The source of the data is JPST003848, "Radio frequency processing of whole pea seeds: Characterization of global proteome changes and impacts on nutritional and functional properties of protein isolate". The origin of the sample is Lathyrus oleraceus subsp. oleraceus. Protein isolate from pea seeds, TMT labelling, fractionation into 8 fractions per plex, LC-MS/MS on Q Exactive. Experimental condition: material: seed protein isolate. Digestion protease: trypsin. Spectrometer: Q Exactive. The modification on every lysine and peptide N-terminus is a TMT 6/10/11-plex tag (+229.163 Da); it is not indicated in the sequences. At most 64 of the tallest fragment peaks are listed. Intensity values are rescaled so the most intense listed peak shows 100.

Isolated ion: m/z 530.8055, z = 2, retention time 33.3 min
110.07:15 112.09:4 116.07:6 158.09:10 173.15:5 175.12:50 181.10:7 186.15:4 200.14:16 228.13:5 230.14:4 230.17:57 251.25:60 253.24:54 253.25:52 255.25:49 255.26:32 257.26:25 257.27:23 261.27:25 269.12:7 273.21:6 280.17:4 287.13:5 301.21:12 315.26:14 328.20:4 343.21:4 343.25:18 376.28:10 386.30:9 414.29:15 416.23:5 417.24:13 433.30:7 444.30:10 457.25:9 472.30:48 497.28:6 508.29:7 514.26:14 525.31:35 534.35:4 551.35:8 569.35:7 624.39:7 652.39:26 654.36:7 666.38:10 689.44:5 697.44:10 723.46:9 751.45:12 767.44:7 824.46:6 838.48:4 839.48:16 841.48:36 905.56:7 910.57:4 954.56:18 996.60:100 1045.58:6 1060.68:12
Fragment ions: 112.09 Imm-R-NH3; 158.09 y1-NH3; 175.12 y1; 230.17 intact tag; 315.26 a1; 328.20 y3-NH3; 343.25 b1; 444.30 a2; 472.30 b2; 525.31 y5-CH4SO; 551.35 b3-H2O; 569.35 b3; 652.39 b4-CH4SO; 654.36 y6-CH4SO; 751.45 b5-CH4SO
Matches:
#1 LEPM(ox)VAR | fairly confident
Mods: oxidation on M4 | Elemental formula: C43[13C]4H82N11[15N]O13S | Theoretical neutral mass: 1059.5950 Da | Mass error: +1.4 ppm | Matched intensity: 29% | Cleavages seen: 4 of 6 | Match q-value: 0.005 | Protein's organism: Pisum sativum | Neutral mass: 1059.596 Da